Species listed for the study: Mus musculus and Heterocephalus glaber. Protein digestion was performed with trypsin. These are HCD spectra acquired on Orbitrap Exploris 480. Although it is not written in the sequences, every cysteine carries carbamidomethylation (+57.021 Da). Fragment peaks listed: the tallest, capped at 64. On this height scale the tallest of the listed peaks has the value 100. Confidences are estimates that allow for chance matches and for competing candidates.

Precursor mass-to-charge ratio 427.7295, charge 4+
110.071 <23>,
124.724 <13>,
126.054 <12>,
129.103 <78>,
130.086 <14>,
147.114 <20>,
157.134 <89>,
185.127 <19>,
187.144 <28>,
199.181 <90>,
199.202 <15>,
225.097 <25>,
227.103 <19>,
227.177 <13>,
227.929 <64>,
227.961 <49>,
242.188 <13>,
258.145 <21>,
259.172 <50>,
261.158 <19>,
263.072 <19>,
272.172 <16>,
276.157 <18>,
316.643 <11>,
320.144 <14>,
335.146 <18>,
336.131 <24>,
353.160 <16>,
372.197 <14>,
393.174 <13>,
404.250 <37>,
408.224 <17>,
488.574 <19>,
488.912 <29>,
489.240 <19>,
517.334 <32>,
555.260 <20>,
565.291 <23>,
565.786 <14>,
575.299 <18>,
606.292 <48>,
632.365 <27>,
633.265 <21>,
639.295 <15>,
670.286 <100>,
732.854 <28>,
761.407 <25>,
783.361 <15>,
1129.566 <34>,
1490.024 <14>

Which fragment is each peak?
147.114	y1
276.157	y2
404.250	y3
517.334	y4
259.172	y4++
632.365	y5
761.407	y6
1129.566	y10
565.291	y10++
227.177	b2
129.103	y1-H2O
130.086	y1-NH3
258.145	y2-H2O
372.197	y6-H2O++
732.854	y13-NH3++
199.181	a2
335.146	internal QSH-H2O
353.160	internal QSH
110.071	immonium H

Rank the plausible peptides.
LIQSHPEAAEDLKEK 0.99

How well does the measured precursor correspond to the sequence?
With a calculated m/z of 427.7283, the error comes to +2.9 ppm.

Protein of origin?
Spectrin alpha chain, non-erythrocytic 1 (Sptan1, A0AAX6TCP1, Heterocephalus glaber), residues 1299 to 1313; number of other genes with the same peptide: 1.

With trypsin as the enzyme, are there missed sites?
1, after K13.

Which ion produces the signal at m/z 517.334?
The identity of the m/z 517.334 peak is y4: the last 4 residues (LKEK), charge 1+.